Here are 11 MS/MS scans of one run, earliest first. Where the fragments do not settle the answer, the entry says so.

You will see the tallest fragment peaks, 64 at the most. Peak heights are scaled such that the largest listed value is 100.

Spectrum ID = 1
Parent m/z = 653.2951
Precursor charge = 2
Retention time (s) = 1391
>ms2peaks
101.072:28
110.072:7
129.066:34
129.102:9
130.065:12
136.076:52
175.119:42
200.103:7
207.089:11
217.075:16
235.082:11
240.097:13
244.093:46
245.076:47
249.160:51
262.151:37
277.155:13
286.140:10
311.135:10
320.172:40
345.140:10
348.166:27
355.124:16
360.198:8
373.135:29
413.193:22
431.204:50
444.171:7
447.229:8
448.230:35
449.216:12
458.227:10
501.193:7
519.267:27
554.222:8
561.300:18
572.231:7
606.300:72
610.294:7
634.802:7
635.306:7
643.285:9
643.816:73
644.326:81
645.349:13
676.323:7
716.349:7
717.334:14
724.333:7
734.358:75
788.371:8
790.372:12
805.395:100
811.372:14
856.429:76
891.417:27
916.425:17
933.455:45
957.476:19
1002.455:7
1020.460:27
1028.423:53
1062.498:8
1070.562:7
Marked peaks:
| m/z | ion |
|---|---|
| 175.119 | y1 |
| 286.140 | b3 |
| 561.300 | y5 |
| 676.323 | y6 |
| 790.372 | y7 |
| 891.417 | y8 |
| 1002.455 | y9-H2O |
| 1020.460 | y9 |
Candidates, best first:
* DGIETNDGETVR	fairly confident
Elemental formula: C51H84N16O24
Precursor error: -6.7 ppm

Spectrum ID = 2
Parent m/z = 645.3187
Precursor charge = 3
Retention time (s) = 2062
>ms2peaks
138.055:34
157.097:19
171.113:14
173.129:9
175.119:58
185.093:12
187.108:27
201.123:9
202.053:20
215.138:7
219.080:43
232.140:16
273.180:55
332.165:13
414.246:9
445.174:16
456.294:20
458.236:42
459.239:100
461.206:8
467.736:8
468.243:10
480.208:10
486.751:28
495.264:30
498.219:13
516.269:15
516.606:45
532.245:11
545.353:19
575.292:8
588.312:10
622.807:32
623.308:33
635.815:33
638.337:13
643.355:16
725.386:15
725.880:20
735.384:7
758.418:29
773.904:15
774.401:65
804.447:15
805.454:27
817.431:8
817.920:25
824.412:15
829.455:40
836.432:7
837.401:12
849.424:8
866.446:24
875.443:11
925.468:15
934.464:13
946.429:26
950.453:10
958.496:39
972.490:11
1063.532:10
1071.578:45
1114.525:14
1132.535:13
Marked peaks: no ion series assigned
Candidates, best first: unassigned

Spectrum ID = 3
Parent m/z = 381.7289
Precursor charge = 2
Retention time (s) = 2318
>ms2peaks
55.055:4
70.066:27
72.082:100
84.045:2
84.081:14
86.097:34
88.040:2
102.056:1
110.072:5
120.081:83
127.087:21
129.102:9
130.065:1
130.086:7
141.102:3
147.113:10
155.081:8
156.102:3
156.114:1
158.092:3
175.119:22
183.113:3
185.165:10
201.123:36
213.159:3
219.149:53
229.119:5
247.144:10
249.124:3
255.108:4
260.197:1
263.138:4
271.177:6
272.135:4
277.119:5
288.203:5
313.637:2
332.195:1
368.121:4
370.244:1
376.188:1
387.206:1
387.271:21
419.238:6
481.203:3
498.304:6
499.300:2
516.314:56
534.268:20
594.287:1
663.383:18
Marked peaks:
| m/z | ion |
|---|---|
| 72.082 | imm V |
| 84.081 | imm K-NH3 |
| 86.097 | imm L/I |
| 120.081 | imm F |
| 129.102 | y1-H2O |
| 130.086 | y1-NH3 |
| 147.113 | y1 |
| 219.149 | a2 |
| 247.144 | b2 |
| 260.197 | y2 |
| 332.195 | y7^2 |
| 516.314 | y6 |
| 663.383 | y7 |
Candidates, best first:
* VFAAGGLK	tentative

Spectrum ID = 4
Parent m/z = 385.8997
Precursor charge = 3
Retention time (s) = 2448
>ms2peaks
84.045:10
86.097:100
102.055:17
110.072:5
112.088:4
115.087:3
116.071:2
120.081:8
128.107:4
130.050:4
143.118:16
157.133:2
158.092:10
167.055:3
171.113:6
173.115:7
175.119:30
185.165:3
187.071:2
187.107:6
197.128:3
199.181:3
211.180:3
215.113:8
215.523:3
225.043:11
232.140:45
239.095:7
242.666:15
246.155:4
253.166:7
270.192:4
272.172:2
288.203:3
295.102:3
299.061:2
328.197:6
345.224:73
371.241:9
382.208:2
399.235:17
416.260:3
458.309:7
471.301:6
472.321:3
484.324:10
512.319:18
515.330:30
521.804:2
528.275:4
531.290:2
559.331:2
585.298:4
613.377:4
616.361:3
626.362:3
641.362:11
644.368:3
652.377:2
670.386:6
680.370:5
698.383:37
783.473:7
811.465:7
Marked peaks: no ion series assigned
Candidates, best first: no reliable match

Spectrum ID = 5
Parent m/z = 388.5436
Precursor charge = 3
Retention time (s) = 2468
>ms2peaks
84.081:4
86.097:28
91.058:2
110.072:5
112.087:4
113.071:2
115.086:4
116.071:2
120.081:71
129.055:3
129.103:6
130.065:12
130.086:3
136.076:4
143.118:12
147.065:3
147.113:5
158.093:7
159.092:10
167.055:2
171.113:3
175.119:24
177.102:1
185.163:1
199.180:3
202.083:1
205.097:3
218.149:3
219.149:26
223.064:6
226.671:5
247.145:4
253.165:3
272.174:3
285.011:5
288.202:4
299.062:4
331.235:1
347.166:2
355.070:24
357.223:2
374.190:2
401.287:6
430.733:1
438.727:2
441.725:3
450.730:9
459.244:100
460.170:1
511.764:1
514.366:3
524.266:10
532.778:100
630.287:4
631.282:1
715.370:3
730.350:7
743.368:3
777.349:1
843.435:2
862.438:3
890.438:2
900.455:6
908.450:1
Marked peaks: no ion series assigned
Candidates, best first: not identified

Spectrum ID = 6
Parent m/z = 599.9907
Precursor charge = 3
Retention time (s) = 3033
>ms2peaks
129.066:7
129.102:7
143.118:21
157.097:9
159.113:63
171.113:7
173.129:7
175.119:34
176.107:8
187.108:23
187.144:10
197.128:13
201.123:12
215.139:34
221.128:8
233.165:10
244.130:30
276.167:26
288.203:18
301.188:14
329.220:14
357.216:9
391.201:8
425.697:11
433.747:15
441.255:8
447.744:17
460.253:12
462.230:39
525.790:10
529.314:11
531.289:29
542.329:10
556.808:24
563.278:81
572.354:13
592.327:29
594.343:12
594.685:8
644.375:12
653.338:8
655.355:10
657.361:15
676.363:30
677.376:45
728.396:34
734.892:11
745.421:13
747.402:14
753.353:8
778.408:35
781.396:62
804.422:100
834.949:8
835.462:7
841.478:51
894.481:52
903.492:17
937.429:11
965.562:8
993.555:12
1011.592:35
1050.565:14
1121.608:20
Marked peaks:
| m/z | ion |
|---|---|
| 129.066 | b2 |
| 129.102 | internal-GV-CO |
| 157.097 | internal-GV |
| 175.119 | y1 |
| 187.144 | internal-IT-CO |
| 197.128 | internal-IT-H2O |
| 215.139 | internal-IT |
| 276.167 | y2 |
| 391.201 | b8^2 |
| 441.255 | b5 |
| 447.744 | b9^2 |
| 462.230 | y4 |
| 525.790 | b11^2 |
| 563.278 | y5 |
| 676.363 | y6 |
| 747.402 | y7 |
| 781.396 | b8 |
| 804.422 | y8 |
| 834.949 | y16^2 |
| 894.481 | b9 |
| 903.492 | y9 |
| 993.555 | b10 |
| 1050.565 | b11 |
| 1121.608 | b12 |
Candidates, best first:
* GAGVRPQDLVGAITGETR via the M+1 peak	fairly confident
Elemental formula: C75H129N25O26
Another precursor seems to contribute: SVGILADLQGPK/2 at m/z 599.35, with b2 187.108, b3 244.130, y3 301.188, b4 357.216, y5 542.329, y6 657.361, y7 728.396, y8 841.478

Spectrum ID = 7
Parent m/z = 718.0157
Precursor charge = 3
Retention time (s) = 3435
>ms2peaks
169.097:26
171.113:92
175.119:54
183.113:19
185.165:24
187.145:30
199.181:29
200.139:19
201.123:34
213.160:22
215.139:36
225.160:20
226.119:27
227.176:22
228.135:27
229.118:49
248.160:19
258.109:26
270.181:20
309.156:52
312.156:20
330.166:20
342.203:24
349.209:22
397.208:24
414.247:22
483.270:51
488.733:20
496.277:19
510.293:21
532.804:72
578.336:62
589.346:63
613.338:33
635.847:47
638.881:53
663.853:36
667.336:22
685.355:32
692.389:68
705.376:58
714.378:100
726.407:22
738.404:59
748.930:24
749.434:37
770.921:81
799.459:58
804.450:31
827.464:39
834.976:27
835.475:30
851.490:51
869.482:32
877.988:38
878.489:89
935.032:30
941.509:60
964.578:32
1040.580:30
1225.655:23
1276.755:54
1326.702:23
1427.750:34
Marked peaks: no ion series assigned
Candidates, best first: unidentified

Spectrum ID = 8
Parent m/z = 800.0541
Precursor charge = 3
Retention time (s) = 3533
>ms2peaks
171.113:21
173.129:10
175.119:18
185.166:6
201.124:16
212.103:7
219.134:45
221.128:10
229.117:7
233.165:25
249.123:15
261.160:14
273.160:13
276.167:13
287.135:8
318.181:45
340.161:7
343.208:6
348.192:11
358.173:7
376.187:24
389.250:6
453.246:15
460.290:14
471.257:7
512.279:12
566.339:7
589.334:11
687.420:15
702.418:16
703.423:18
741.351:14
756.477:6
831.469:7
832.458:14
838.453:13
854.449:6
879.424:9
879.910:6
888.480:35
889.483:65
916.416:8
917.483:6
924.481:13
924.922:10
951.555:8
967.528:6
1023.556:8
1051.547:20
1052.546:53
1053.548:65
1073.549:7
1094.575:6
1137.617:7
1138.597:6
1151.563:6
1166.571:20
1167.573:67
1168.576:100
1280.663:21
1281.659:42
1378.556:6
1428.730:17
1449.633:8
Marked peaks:
| m/z | ion |
|---|---|
| 171.113 | b2 |
| 201.124 | y2-H2O |
| 219.134 | y2 |
| 348.192 | y3-H2O |
| 453.246 | b6-H2O |
| 471.257 | b6 |
| 566.339 | b7-H2O |
| 854.449 | b10-H2O |
| 916.416 | b19-NH3^2 |
| 924.922 | b19^2 |
Candidates, best first:
* IGTGAALSNSFGFGGHDVC(+57.02)LAFTV	tentative
Another precursor seems to contribute: GIFLDYGELEALTR/2 at m/z 798.92, with y1 175.119, y2 276.167, b3 318.181, y3 389.250, y4 460.290, y5 589.334, y6 702.418, y8 888.480, y9 1051.547, y10 1166.571

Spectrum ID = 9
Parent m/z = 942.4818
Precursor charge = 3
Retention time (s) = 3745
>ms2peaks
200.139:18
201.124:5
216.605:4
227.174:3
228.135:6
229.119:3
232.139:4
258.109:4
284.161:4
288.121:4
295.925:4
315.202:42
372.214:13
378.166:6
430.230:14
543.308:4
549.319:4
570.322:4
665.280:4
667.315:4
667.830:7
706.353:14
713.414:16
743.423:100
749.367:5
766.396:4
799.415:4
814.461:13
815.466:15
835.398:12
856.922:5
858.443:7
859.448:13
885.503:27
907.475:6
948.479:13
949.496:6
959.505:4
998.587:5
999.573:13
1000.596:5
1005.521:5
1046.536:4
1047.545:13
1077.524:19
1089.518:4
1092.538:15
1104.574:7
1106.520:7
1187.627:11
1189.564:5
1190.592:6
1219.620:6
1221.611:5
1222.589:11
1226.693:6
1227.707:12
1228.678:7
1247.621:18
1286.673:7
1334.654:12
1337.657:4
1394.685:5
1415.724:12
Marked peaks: no ion series assigned
Candidates, best first: none found

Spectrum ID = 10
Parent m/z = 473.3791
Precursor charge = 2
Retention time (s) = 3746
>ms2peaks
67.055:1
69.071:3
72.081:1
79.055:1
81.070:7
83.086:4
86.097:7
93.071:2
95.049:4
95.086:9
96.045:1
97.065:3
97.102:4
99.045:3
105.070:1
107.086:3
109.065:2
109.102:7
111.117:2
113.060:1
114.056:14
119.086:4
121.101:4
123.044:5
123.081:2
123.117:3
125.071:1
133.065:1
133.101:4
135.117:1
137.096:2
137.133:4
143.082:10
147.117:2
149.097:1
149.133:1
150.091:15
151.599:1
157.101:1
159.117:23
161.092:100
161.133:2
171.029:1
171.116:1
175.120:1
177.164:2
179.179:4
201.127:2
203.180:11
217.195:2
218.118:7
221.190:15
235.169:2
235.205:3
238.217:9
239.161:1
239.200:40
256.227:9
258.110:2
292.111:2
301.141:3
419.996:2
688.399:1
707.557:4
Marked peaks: no ion series assigned
Candidates, best first: no reliable match

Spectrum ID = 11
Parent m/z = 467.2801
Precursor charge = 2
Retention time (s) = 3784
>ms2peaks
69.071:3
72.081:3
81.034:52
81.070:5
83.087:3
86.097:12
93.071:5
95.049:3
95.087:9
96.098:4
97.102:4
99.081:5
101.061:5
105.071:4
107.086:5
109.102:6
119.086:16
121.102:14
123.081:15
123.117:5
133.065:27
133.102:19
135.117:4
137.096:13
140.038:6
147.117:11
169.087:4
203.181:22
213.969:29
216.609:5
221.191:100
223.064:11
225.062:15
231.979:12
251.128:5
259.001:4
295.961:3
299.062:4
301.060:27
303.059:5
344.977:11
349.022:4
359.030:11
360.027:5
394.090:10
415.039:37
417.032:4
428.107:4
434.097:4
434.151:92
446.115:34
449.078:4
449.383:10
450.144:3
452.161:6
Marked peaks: no ion series assigned
Candidates, best first: unknown

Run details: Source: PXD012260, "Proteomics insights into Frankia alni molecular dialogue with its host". This one is from Frankia alni ACN14a. Proteins briefly run into SDS-PAGE, excised as a single band, trypsin-digested; peptides analysed by nanoLC-MS/MS on a Q Exactive HF. The digestion used trypsin.